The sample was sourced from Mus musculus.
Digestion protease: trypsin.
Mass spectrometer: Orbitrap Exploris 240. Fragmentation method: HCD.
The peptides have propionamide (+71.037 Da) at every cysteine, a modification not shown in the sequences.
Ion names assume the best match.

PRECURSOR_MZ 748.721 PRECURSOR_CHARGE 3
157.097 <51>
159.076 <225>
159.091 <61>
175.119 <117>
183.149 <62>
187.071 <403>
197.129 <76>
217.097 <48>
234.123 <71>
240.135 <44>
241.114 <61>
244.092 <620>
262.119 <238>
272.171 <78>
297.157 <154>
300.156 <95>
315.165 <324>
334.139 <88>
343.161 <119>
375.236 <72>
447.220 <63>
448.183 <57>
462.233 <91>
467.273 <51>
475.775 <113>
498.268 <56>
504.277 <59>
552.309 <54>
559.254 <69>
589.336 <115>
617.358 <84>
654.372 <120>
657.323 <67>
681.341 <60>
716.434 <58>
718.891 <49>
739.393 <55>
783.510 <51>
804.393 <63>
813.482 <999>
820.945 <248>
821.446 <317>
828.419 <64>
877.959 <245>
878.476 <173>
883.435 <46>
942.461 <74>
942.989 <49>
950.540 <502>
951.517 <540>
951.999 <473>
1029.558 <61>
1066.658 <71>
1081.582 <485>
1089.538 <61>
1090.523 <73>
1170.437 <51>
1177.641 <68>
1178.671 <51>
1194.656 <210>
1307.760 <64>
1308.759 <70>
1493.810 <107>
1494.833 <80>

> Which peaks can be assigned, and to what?
y1: 175.119
y3: 375.236
y4: 504.277
y5: 617.358
y6: 716.434
y7: 813.482
y8: 950.540
y8^2: 475.775
y9: 1081.582
y10: 1194.656
y11: 1307.760
y11^2: 654.372
y12^2: 718.891
y13: 1493.810
y14^2: 820.945
y15^2: 877.959
y18^2: 1029.558
b2: 187.071
b3: 244.092
b4: 343.161
y10-NH3: 1177.641
y16-NH3^2: 942.989
a2: 159.076
a4: 315.165
GV internal: 157.097
PV internal: 197.129
FN-CO internal: 234.123
FN internal: 262.119
GEL internal: 300.156
FGE internal: 334.139
FGEL internal: 447.220
NFGE internal: 448.183
y14^2+i: 821.446
y11+i: 1308.759

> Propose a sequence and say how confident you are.
GEGVFNFGELLMHPVLESLR (firm, 99%)

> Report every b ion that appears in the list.
b2, b3 and b4.

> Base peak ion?
It is y7 at m/z 813.482: the last 7 residues (PVLESLR), charge 1+.

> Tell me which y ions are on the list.
y1, y3, y4, y5, y6, y7, y8, y9, y10, y11, y12, y13, y14, y15 and y18.